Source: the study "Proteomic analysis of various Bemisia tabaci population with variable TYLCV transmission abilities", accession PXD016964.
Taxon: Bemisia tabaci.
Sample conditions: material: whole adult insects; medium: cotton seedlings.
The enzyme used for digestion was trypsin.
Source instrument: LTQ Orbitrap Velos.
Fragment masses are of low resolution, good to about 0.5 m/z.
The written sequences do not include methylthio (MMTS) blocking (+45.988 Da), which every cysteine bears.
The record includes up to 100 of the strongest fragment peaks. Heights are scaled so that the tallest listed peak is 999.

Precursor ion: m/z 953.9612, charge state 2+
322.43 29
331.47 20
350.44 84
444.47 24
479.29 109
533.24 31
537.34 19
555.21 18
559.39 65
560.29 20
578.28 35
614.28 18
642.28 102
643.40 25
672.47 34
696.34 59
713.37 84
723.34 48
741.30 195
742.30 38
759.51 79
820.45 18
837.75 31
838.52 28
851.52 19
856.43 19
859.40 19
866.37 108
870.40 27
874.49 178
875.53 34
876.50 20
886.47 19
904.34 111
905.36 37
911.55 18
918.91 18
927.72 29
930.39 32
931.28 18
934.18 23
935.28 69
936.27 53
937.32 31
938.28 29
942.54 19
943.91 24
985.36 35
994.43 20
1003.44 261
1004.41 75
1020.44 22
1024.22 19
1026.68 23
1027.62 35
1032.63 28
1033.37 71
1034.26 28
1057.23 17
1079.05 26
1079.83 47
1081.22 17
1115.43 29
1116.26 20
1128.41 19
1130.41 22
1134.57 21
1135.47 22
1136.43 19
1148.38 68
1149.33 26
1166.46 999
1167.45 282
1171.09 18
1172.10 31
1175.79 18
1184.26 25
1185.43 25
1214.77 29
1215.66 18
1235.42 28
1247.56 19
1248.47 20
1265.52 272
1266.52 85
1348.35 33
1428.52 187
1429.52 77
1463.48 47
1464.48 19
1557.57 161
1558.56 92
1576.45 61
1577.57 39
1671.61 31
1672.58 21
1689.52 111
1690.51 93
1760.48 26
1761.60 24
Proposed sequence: YWEYVYEDSLDLIAK, very strong, 99%
Chemical formula: C91H127N17O28 | Error: +2.2 ppm | Bonds covered: 12 of 14 | Protein's organism: Bemisia tabaci | Residues whose order the peaks leave open: Y1-W2, A14-K15
Ions assigned:
y10 1166.46
y10 13C 1167.45
y11 1265.52
y9 1003.44
b5 741.30
y12 1428.52
y8 874.49
y13 1557.57
b6 904.34
b13 1689.52
b3 479.29
b4 642.28
b13 13C 1690.51
y11 13C 1266.52
a5 713.37
y7 759.51
y12 13C 1429.52
y9 13C 1004.41
b7 1033.37
b8 1148.38
y5 559.39
b12 1576.45
b5-18 723.34
b11 1463.48
b12 13C 1577.57
b6 13C 905.36
y9-18 985.36
y8 13C 875.53
y6 672.47
b10 1348.35
b13-18 1671.61
b9 1235.42
b7 13C 1034.26
b8 13C 1149.33
b4 13C 643.40
b8-18 1130.41
b13-18 13C 1672.58
y5 13C 560.29
b11 13C 1464.48